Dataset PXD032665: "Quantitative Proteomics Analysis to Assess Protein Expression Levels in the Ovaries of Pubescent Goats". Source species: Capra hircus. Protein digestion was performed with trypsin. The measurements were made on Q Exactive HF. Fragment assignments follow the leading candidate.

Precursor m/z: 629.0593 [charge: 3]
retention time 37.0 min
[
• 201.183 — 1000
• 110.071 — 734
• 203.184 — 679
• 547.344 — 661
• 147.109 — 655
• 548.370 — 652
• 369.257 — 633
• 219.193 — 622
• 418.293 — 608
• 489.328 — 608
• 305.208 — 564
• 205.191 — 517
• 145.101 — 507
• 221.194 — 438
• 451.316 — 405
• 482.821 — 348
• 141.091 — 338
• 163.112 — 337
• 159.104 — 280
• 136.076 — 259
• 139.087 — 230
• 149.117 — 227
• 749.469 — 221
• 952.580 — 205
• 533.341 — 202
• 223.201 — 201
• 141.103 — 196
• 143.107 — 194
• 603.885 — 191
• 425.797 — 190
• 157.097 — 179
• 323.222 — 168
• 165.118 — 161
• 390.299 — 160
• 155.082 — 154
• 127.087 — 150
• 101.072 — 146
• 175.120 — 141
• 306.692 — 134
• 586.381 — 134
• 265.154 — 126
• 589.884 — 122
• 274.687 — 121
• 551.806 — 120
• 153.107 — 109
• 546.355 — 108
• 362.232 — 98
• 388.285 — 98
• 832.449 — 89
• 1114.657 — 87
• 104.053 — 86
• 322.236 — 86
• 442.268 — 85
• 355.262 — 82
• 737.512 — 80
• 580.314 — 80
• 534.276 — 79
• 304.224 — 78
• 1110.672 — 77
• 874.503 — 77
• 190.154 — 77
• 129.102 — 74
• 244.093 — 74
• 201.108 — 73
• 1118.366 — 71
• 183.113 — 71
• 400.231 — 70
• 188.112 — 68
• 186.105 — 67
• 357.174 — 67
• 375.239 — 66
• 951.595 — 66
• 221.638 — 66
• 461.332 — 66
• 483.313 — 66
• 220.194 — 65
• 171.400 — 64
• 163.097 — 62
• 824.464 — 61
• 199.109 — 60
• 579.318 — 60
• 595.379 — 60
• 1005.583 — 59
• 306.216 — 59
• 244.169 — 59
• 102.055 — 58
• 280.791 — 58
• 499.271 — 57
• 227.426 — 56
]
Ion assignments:
- 451.316: y1
- 548.370: y2
- 274.687: y2^2
- 737.512: b1
- 369.257: b1^2
- 425.797: b2^2
- 482.821: b3^2
- 547.344: b4^2
- 603.885: b5^2
- 595.379: b5-NH3^2
- 102.055: E immonium
- 104.053: M immonium
Putative peptide: (+304.21)-K(+304.21)INELMPK(+304.21) (confident)
Modified residues: an iTRAQ 8-plex tag on the N-terminus, an iTRAQ 8-plex tag on K1 and an iTRAQ 8-plex tag on K8
Bond coverage: 7 of 7
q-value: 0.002
Residues the ladder does not order: none